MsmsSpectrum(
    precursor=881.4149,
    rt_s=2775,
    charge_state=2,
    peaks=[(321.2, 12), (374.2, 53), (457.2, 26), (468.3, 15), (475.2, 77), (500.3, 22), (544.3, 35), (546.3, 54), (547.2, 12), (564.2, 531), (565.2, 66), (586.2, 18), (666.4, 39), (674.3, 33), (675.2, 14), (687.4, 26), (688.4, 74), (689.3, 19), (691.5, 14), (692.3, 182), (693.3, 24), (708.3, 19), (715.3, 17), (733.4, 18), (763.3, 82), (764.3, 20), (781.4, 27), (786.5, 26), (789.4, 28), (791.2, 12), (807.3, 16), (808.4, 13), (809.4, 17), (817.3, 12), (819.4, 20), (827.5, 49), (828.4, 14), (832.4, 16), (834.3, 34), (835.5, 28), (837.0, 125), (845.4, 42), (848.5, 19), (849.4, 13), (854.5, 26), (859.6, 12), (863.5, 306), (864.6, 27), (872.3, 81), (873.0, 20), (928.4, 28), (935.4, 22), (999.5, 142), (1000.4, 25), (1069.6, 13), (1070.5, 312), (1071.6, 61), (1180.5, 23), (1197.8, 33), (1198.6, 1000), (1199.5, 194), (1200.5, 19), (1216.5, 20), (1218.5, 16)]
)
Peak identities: y5 at 564.2, y6 +Q at 692.3, y7 +A at 763.3, y8 +A at 834.3, y9 +T at 935.4, b4 at 827.5, b5 +T at 928.4, b6 +A at 999.5, b7 +A at 1070.5, b8 +Q at 1198.6, y5-18 at 546.3, y6-18 at 674.3, b8-18 at 1180.5, prec-18^2 at 872.3, y5-18 M+1 at 547.2, y5 M+1 at 565.2, y6 M+1 at 693.3, y7 M+1 at 764.3, b4 M+1 at 828.4, b6 M+1 at 1000.4, b7 M+1 at 1071.6, b8 M+1 at 1199.5
Plausible peptides: {"[+304.2071]-YTEETAAQPM[+15.9949]ETA": 0.99}
Formula: C68[13C]7H117N15[15N]2O29S | Precursor mass error: +3.0 ppm | Backbone bonds with an ion: 5 of 12 | Protein: GEO07453p1 (RpL26, Q9VVU2) | Residues: 137-149 | Protein's organism: Drosophila melanogaster | Observed mass: 1760.815 Da | Residues the ladder does not order: Y1-E4, P9-A13

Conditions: The biological source of the sample is Drosophila melanogaster. The study maps proteins in proximity to the receptor tyrosine kinase Alk in the Drosophila larval brain by in vivo proximity labelling with BirA*, TurboID and miniTurbo fused to endogenous Alk via CRISPR/Cas9 knock-in. Biotinylated proteins were enriched on streptavidin and quantified by multiplexed TMTpro LC-MS/MS against control brains. Sample conditions: material: larval brain; extract: streptavidin pull-down of biotinylated proteins. The peptides come from proteins digested with trypsin. Fragmentation was carried out by CID, with Orbitrap Fusion Lumos as the instrument. The fragment scans are low resolution (about ±0.5 m/z).